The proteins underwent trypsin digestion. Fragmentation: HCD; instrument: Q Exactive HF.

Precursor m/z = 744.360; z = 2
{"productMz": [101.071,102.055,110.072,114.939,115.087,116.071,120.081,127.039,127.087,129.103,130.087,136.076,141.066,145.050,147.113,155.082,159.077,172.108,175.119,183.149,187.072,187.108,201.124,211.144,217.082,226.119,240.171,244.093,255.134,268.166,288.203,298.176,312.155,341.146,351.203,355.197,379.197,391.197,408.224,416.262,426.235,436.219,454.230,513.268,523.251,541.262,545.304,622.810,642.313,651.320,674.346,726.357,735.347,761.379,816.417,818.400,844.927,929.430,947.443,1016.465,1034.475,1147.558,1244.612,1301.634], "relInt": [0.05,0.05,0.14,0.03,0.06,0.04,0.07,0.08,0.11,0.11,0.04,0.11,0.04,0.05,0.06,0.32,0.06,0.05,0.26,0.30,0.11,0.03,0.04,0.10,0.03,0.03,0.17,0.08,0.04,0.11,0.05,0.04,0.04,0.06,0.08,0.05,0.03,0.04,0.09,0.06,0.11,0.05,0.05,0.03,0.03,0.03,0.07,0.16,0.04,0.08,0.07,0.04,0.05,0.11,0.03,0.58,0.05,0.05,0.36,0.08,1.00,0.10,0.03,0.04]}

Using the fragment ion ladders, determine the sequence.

In neutral form, the 2+ precursor at m/z 744.360 has a mass of 1486.705 Da.

y series | from C-terminus | start H2O + H+ (19.018):
y1 175.119: +156.101 = R
y2 288.203: +113.084 = L/I
y3 416.262: +128.059 = Q
y4 545.304: +129.042 = E
y5 674.346: +129.042 = E
y6 761.379: +87.033 = S
y7 818.400: +57.021 = G
y8 947.443: +129.043 = E
y9 1034.475: +87.032 = S
y10 1147.558: +113.083 = L/I
y11 1244.612: +97.054 = P
y12 1301.634: +57.022 = G
Spacing between the final y ion and MH+: 186.08 = tentatively W, or A + D, or E + G, order unknown

b ladder from the N-terminus, baseline proton = 1.007:
b? 187.072: +186.065 = tentatively W, or A + D, or E + G, order unknown
b? 244.093: +57.021 = G
b? 341.146: +97.053 = P
b? 454.230: +113.084 = L/I
b? 541.262: +87.032 = S

Together the steps give [186.065 Da]GPLSEGSEEQLR, with each open stretch written as its mass. I and L are not distinguished.

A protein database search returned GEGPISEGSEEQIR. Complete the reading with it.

Gap 186.065 -> GE (186.064)
Whole peptide: calculated 1486.690 Da, measured 1486.705.

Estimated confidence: 0.99
Peaks accounted for: 101.071 = Q immonium; 102.055 = E immonium; 127.087 = int GP-CO; 155.082 = int GP; 159.077 = a2; 175.119 = y1; 183.149 = int PI-CO; 187.072 = b2; 201.124 = int IS; 211.144 = int PI; 217.082 = int SE; 244.093 = b3; 268.166 = int GPI; 288.203 = y2; 298.176 = int PIS; 341.146 = b4; 355.197 = int GPIS; 416.262 = y3; 426.235 = a5; 436.219 = b5-H2O; 454.230 = b5; 513.268 = a6; 523.251 = b6-H2O; 541.262 = b6; 545.304 = y4; 622.810 = y11(2+); 642.313 = y12-H2O(2+); 651.320 = y12(2+); 674.346 = y5; 735.347 = precursor-H2O(2+); 761.379 = y6; 818.400 = y7; 929.430 = y8-H2O; 947.443 = y8; 1016.465 = y9-H2O; 1034.475 = y9; 1147.558 = y10; 1244.612 = y11; 1301.634 = y12